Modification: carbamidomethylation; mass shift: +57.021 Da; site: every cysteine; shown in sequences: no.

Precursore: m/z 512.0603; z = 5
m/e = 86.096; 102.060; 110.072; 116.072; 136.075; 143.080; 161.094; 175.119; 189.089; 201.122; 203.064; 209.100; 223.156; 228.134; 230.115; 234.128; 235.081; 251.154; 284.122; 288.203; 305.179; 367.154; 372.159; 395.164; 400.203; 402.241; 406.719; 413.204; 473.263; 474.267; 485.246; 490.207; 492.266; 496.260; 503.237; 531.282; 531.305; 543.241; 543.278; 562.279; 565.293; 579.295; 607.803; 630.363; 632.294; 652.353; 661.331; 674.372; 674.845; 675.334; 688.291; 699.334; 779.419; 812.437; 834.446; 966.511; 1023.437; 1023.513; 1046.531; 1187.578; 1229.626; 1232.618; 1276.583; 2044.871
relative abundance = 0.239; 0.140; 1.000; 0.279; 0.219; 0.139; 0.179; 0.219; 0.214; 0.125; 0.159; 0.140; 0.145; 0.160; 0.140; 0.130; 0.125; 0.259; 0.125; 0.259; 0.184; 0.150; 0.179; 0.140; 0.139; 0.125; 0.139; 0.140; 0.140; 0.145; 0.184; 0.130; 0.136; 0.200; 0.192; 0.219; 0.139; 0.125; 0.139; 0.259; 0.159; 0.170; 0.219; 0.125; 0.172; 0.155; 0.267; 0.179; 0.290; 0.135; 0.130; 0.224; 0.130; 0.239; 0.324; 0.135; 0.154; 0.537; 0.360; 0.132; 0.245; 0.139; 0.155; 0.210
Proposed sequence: SSIHLNPAHQEIGSGGHGFVGGEIR (fairly high)
Modified residues: none
Monoisotopic mass: 2555.2629 Da
Mass error: +0.9 ppm
Matched intensity: 27%
Bond coverage: 10 of 24
Observed mass: 2555.265 Da
Order not shown by the fragments: S1-N6, P7-Q10, G13-H17, G18-F19, G22-E23
Fragment ions:
imm. L/I 86.096
imm. H 110.072
y1+ 175.119
y2+ 288.203
internal HQE 395.164
y4+ 474.267
y5+ 531.282
b10++ 543.278
b11++ 607.803
y6+ 630.363
b6+ 652.353
y8+ 834.446
y13+ 1229.626

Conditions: This one is from Schistosoma haematobium. Sample conditions: run type: fraction series; strain: Egyptian strain; extract: OFFGEL fraction, trypsin digest; fraction: 14. Enzyme: trypsin. Acquisition instrument: TripleTOF 5600.